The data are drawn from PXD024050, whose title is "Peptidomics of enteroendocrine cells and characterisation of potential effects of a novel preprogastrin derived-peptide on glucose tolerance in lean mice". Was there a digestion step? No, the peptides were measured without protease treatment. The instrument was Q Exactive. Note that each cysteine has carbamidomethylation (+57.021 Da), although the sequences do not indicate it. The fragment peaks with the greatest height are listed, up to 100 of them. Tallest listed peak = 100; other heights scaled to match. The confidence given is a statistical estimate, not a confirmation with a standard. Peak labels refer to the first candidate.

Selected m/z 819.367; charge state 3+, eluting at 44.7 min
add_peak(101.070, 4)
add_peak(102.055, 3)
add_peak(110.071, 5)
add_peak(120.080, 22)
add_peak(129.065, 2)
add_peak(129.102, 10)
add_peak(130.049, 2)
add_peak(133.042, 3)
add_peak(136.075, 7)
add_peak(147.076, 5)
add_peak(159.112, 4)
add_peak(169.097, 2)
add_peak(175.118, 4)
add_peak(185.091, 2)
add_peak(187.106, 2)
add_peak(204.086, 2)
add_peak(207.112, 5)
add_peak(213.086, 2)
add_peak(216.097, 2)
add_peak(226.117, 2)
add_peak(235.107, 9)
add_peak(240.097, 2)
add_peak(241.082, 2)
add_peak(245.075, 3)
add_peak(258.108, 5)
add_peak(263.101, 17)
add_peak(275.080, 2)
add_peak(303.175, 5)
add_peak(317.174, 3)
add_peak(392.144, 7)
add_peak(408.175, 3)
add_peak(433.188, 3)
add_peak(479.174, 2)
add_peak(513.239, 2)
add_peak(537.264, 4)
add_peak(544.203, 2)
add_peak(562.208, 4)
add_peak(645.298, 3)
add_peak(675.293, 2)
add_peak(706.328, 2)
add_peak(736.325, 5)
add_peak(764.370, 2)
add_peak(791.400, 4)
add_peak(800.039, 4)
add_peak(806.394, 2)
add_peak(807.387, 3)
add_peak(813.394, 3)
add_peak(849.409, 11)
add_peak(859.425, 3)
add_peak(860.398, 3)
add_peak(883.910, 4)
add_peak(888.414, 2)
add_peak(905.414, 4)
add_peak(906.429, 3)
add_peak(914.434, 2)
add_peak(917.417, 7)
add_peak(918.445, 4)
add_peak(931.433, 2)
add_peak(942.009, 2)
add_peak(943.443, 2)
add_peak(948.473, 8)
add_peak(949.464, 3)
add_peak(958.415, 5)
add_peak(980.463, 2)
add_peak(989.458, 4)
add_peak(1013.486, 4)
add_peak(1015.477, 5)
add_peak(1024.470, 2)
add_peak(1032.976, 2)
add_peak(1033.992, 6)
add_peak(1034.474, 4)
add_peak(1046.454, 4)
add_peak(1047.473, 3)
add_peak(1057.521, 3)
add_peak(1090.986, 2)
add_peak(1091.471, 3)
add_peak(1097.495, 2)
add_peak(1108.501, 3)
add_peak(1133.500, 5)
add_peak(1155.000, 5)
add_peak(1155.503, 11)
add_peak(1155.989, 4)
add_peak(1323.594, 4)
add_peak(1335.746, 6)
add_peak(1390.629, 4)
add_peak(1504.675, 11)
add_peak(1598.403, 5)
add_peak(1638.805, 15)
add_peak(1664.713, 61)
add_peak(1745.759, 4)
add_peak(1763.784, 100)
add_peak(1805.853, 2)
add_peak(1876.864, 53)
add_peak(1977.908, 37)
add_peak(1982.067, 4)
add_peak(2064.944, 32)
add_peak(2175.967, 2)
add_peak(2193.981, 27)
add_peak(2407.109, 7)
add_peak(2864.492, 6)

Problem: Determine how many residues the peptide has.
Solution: A total of 21 residues.

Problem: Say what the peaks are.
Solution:
* 1763.784 = y15
* 1664.713 = y14
* 1876.864 = y16
* 1977.908 = y17
* 2064.944 = y18
* 2193.981 = y19
* 120.080 = Imm-F
* 263.101 = b2
* 1504.675 = y13
* 1155.503 = y20++ 13C
* 235.107 = a2
* 392.144 = b3
* 1155.000 = y20++
* 258.108 = int(QE)
* 303.175 = y2
* 537.264 = y9++
* 989.458 = y17++
* 1390.629 = y12
* 175.118 = y1
* 1745.759 = y15-H2O
* 101.070 = Imm-Q
* 562.208 = b5-H2O
* 245.075 = int(DE)
* 102.055 = Imm-E
* 645.298 = y11++
* 133.042 = Imm-C(cam)
* 2175.967 = y19-H2O
* 240.097 = int(QE-H2O)
* 1032.976 = y18++
* 1024.470 = y18-NH3++
* 980.463 = y17-H2O++
* 675.293 = b6-H2O
* 275.080 = int(CN)
* 479.174 = b4
* 1097.495 = y19++
* 216.097 = int(NT)

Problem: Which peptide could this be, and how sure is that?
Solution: FDESTIVCNTSEGGRWGQEQR
Confidence: 0.98

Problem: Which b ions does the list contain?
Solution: b2, b3 and b4.

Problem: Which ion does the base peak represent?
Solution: Ion y15 is the peak at m/z 1763.784: the last 15 residues (VCNTSEGGRWGQEQR), charge 1+.

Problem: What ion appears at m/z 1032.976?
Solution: The peak at m/z 1032.976 comes from y18++, that is, the last 18 residues (STIVCNTSEGGRWGQEQR), charge 2+.

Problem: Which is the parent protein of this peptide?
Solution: Galectin-2 (Lgals2, Q9CQW5), residues 50 to 70.